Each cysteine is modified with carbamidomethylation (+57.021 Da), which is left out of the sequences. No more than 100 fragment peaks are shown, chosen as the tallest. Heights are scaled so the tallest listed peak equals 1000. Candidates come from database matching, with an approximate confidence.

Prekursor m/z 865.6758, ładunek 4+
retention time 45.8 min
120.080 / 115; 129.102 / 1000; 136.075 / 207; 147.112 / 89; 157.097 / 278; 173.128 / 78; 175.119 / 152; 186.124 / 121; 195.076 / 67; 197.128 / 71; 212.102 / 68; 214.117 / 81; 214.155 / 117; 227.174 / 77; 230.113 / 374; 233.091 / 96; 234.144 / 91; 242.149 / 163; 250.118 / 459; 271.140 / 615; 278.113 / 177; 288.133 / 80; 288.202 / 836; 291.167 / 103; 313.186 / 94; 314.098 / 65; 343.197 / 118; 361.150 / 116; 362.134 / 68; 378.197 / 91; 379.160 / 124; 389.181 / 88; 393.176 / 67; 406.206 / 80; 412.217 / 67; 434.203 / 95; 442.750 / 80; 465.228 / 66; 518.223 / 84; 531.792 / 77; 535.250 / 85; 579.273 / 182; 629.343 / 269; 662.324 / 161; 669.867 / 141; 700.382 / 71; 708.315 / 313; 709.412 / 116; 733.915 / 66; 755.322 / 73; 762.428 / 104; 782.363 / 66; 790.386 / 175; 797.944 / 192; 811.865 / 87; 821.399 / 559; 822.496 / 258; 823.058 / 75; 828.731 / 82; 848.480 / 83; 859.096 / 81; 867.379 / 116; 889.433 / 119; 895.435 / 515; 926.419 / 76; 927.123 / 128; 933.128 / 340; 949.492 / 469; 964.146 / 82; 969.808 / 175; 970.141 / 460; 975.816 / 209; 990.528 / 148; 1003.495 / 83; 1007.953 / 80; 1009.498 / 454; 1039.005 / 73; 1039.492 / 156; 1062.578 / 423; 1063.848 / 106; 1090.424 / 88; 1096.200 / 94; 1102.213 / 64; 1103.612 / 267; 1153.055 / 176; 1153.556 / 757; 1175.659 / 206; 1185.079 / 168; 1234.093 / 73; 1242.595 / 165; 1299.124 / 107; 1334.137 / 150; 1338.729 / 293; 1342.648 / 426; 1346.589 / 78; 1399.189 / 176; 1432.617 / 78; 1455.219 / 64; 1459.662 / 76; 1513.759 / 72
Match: GVNYTQLSIDNCDRNDAGKYILKLENSSGSK
Conf.: firm
PTMs: only the fixed ones | Chemical formula: C145H235N43O53S | Theoretical neutral mass: 3458.6736 Da | Mass error: +0.1 ppm | Backbone bonds with an ion: 25 of 30 | Protein: Titin (TTN, Q8WZ42) | Protein positions: 25001-25031 | Order taken from the database: G1-V2, N11-D13, R14-D16
What each peak is: y1 (147.11), y2 (234.14), y3 (291.17), y4 (378.20), y5 (465.23), y6 (579.27), y7 (708.32), y8 (821.40), y9 (949.49), y10 (1062.58), y10^2 (531.79), y11 (1175.66), y12 (1338.73), y12^2 (669.87), y13^2 (733.92), y14^2 (762.43), y15^2 (797.94), y18^2 (990.53), y21^2 (1185.08), y21^3 (790.39), y22^2 (1242.60), y22^3 (828.73), y23^2 (1299.12), y24^2 (1342.65), y24^3 (895.44), y25^2 (1399.19), y25^3 (933.13), y26^3 (975.82), y27^3 (1009.50), y28^3 (1063.85), b2 (157.10), b3 (271.14), b4 (434.20), b5 (535.25), y24-NH3^2 (1334.14), b5-NH3 (518.22), b15-NH3^2 (867.38), a2 (129.10), a4 (406.21), int GK (186.12), int TQ-H2O (212.10), int VN (214.12), int QL-CO (214.16), int IL (227.17), int TQ (230.11), int QL (242.15), int NY-CO (250.12), int NY (278.11), int TQL (343.20), int NYT-H2O (361.15), int NYT (379.16), int YTQ (393.18), immonium Y (136.08)

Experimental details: The sample analysed here came from Homo sapiens. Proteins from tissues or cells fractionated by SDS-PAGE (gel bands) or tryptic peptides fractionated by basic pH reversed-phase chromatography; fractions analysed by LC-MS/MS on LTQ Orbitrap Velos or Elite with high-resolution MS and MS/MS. Experimental condition: clinical group: histologically normal; time: fetal; material: heart; extract: basic reversed-phase peptide fractionation; method: basic reversed-phase fractionation, LTQ Orbitrap Elite; fraction: 07. The proteins were cleaved with trypsin. The fragmentation method was HCD.